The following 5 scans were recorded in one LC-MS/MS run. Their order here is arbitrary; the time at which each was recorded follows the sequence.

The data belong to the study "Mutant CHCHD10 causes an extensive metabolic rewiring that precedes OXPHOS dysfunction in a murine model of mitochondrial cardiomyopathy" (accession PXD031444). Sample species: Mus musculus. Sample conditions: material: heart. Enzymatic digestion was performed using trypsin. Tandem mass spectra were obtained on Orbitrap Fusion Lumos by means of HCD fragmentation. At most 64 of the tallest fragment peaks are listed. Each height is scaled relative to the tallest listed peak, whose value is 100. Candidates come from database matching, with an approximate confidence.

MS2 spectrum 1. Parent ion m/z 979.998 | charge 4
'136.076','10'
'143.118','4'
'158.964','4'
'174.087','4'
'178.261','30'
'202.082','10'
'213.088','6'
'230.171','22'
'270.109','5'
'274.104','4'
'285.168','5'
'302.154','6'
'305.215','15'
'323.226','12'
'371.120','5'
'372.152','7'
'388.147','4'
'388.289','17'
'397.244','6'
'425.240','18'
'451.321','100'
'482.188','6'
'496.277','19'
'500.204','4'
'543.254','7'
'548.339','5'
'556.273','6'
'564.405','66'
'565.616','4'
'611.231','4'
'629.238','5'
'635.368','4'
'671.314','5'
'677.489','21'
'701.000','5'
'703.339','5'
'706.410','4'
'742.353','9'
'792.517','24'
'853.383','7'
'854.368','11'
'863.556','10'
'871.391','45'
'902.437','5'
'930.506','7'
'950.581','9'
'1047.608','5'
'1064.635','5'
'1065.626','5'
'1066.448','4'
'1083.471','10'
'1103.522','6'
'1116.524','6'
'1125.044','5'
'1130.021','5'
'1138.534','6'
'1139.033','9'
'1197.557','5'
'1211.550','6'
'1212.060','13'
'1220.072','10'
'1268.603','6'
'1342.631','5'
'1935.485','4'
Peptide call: QREEQAEPDGTEEADK[+304.2071]SAYLMGLNSADLLK[+304.2071]
Est. probability: 0.99
Alternative assignments: -
Assigned peaks:
- immonium Y, 136.076
- int(NS-CO), 174.087
- int(NS), 202.082
- int(PD), 213.088
- int(PDG), 270.109
- int(DGT), 274.104
- b2, 285.168
- int(LMG), 302.154
- whole tag, 305.215
- int(NSAD), 388.147
- y1, 451.321
- int(PDGTE), 500.204
- b4, 543.254
- int(DK[+304.2071]), 548.339
- y2, 564.405
- int(PDGTEE), 629.238
- int(DK[+304.2071]S), 635.368
- b5, 671.314
- y3, 677.489
- int(ADK[+304.2071]S), 706.410
- b6, 742.353
- y4, 792.517
- b7-H2O, 853.383
- b7-NH3, 854.368
- y5, 863.556
- b7, 871.391
- y6, 950.581
- y7-NH3, 1047.608
- y7, 1064.635
- b9-NH3, 1066.448
- b9, 1083.471
- b18-NH3^2, 1130.021
- b18^2, 1138.534
- b18^2 isotope, 1139.033
- b19-NH3^2, 1211.550
- b19-NH3^2 isotope, 1212.060
- b19^2, 1220.072
tR = 76.5 min

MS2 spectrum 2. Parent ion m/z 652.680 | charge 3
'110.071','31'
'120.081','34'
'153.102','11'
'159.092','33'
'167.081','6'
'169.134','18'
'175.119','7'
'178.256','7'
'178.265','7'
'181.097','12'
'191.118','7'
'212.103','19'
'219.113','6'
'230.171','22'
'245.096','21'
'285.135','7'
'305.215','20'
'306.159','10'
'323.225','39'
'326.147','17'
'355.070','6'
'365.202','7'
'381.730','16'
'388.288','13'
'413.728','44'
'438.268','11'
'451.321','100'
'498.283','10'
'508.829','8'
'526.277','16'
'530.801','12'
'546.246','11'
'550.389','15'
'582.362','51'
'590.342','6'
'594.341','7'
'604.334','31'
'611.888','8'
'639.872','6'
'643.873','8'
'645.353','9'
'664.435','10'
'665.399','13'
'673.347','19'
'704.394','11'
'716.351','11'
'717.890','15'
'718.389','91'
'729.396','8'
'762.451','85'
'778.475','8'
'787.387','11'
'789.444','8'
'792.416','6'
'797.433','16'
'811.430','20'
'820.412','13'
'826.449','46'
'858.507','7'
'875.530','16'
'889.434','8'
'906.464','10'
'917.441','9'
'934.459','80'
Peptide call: FAGLHFFNPVPM[+15.9949]MK[+304.2071]
Est. probability: 0.95
Alternative assignments: -
Assigned peaks:
- immonium H, 110.071
- immonium F, 120.081
- a2, 191.118
- b2, 219.113
- whole tag, 305.215
- y3^2, 365.202
- y4-CH4SO^2, 381.730
- y4^2, 413.728
- y1, 451.321
- a5, 498.283
- b5, 526.277
- int(HFFN), 546.246
- y2, 582.362
- a6, 645.353
- y3-CH4SO, 665.399
- b6, 673.347
- y3, 729.396
- y4-CH4SO, 762.451
- a7, 792.416
- b7, 820.412
- y4, 826.449
- a8, 906.464
- b8, 934.459
tR = 79.4 min

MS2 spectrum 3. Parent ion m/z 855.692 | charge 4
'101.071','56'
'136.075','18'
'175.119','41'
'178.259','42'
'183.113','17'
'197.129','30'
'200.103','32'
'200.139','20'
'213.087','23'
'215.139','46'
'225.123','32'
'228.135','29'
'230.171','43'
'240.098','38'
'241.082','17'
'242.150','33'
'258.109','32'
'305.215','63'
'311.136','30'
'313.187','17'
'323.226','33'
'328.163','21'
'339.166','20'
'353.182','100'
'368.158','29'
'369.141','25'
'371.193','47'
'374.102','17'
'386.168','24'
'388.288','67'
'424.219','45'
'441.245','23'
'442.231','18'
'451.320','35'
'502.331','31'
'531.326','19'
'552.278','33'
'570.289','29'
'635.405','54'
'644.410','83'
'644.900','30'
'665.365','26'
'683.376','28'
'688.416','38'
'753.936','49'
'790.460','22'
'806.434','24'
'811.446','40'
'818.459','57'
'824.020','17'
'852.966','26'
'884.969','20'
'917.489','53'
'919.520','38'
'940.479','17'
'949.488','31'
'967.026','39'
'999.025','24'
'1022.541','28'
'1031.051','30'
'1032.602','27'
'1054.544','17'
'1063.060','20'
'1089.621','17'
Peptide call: ELQAQLQEQQVQVEM[+15.9949]DMSK[+304.2071]PDLTAALR
Est. probability: 0.90
Alternative assignments: ELQAQLQEQQVQVEMDM[+15.9949]SK[+304.2071]PDLTAALR 0.05
Too few site-determining ions to place the modification firmly.
Assigned peaks (top candidate):
- immonium Q, 101.071
- y1, 175.119
- a2, 215.139
- b2-H2O, 225.123
- whole tag, 305.215
- int(LQA), 313.187
- int(QAQ), 328.163
- b3-H2O, 353.182
- int(QEQ-H2O), 368.158
- b3, 371.193
- int(QEQ), 386.168
- b4-H2O, 424.219
- int(LQAQ), 441.245
- b4, 442.231
- y5, 531.326
- b5-H2O, 552.278
- b5, 570.289
- y6, 644.410
- y9^2, 644.900
- b6-H2O, 665.365
- b6, 683.376
- y10^2, 688.416
- y11^2, 753.936
- y13-CH4SO^2, 852.966
- y13^2, 884.969
- y14-CH4SO^2, 917.489
- b8, 940.479
- y14^2, 949.488
- y15-CH4SO^2, 967.026
- y15^2, 999.025
- y16-CH4SO^2, 1031.051
- y16-NH3^2, 1054.544
- y16^2, 1063.060
tR = 76.3 min

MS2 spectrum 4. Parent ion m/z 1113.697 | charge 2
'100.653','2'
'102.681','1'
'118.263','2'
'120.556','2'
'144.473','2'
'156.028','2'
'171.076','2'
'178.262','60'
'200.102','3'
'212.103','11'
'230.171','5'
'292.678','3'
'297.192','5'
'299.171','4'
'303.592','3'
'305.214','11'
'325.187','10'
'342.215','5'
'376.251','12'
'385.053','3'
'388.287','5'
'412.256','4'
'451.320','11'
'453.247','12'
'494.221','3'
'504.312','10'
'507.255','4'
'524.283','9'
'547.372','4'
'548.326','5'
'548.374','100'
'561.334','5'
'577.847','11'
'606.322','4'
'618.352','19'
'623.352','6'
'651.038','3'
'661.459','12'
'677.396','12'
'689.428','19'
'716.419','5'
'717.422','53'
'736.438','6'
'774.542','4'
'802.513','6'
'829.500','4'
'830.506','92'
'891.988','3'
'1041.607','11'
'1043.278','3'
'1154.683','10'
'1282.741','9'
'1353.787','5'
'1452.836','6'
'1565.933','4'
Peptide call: [+304.2071]-AQGGVLPNIQAVLLPK[+304.2071]
Est. probability: 0.99
Alternative assignments: -
Assigned peaks:
- int(QA), 200.102
- int(PN), 212.103
- int(QAV), 299.171
- whole tag, 305.214
- int(LPN), 325.187
- b1, 376.251
- int(IQAV), 412.256
- y1, 451.320
- int(PNIQ), 453.247
- b2, 504.312
- int(PNIQA), 524.283
- y2, 548.374
- b3, 561.334
- b4, 618.352
- int(PNIQAV), 623.352
- y3, 661.459
- a5, 689.428
- b5, 717.422
- y4, 774.542
- a6, 802.513
- b6, 830.506
- b8, 1041.607
- b9, 1154.683
- b10, 1282.741
- b11, 1353.787
- b12, 1452.836
- b13, 1565.933
tR = 97.6 min

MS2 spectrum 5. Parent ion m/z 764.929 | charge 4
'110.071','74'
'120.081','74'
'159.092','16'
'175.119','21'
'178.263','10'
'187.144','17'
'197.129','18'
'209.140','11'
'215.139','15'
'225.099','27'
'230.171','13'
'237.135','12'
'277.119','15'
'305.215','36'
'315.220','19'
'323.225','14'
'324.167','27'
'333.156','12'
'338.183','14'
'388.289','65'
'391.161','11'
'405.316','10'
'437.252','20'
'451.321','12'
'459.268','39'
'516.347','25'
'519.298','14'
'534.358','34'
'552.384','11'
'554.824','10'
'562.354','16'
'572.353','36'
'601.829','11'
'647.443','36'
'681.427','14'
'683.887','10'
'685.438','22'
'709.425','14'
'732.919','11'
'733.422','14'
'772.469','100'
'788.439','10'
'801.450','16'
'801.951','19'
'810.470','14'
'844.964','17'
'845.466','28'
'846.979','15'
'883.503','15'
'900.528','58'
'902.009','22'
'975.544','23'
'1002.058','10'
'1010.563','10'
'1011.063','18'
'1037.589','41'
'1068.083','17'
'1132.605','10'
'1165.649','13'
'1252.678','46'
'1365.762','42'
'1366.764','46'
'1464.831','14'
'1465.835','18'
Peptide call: ITK[+304.2071]FENAFLSHVISQHQSLLGNIR
Est. probability: 0.99
Alternative assignments: -
Assigned peaks:
- immonium H, 110.071
- immonium F, 120.081
- y1, 175.119
- a2, 187.144
- b2-H2O, 197.129
- int(HV-CO), 209.140
- b2, 215.139
- int(SH), 225.099
- int(HV), 237.135
- int(FE), 277.119
- whole tag, 305.215
- b3-H2O^2, 315.220
- int(SHV), 324.167
- int(NAF), 333.156
- int(LSH), 338.183
- int(FEN), 391.161
- int(LSHV), 437.252
- y4, 459.268
- int(TK[+304.2071]-H2O), 516.347
- b6^2, 519.298
- int(TK[+304.2071]), 534.358
- b7^2, 554.824
- y5, 572.353
- b3, 647.443
- int(TK[+304.2071]F), 681.427
- y6, 685.438
- int(K[+304.2071]FE), 709.425
- y13^2, 732.919
- y13^2 isotope, 733.422
- y7, 772.469
- y14^2, 801.450
- y14^2 isotope, 801.951
- int(TK[+304.2071]FE), 810.470
- y15^2, 844.964
- y15^2 isotope, 845.466
- y8-NH3, 883.503
- y8, 900.528
- b15-NH3^2, 1002.058
- b15^2, 1010.563
- b15^2 isotope, 1011.063
- b6, 1037.589
- y10, 1165.649
- y11, 1252.678
- y12, 1365.762
- y12 isotope, 1366.764
- y13, 1464.831
- y13 isotope, 1465.835
tR = 81.2 min